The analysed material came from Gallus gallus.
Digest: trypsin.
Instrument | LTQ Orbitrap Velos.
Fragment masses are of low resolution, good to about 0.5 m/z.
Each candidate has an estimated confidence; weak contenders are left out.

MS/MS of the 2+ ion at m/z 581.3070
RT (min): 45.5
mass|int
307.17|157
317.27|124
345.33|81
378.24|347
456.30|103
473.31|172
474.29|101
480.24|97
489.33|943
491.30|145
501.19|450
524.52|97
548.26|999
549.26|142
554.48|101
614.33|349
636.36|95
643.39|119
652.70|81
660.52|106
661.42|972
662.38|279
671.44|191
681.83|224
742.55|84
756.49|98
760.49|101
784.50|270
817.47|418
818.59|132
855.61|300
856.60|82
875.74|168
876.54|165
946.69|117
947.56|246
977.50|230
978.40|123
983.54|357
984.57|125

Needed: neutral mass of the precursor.
1160.599 Da, from (m/z − 1.00728) × 2.

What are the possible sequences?
LAC(cam)GVIGIAKC(cam)
Certainty: 99%

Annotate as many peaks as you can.
307.17 -> y2, 317.27 -> a3, 345.33 -> b3, 378.24 -> y3, 473.31 -> y4-H2O or a5, 489.33 -> y9++, 491.30 -> y4, 501.19 -> b5, 548.26 -> y5, 549.26 -> y5 iso1, 614.33 -> b6, 643.39 -> a7 or y6-H2O, 661.42 -> y6, 662.38 -> y6 iso1, 671.44 -> b7, 756.49 -> a8, 760.49 -> y7, 784.50 -> b8, 817.47 -> y8, 818.59 -> y8 iso1, 855.61 -> b9, 856.60 -> b9 iso1, 977.50 -> y9, 978.40 -> y9 iso1, 983.54 -> b10, 984.57 -> b10 iso1

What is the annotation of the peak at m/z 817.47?
What appears at m/z 817.47 is y8, namely the last 8 residues (GVIGIAKC), charge 1+.

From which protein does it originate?
Superoxide dismutase [Cu-Zn] (SOD1, P80566), residues 144 to 154.

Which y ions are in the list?
y2, y3, y4, y5, y6, y7, y8 and y9.

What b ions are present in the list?
b3, b5, b6, b7, b8, b9 and b10.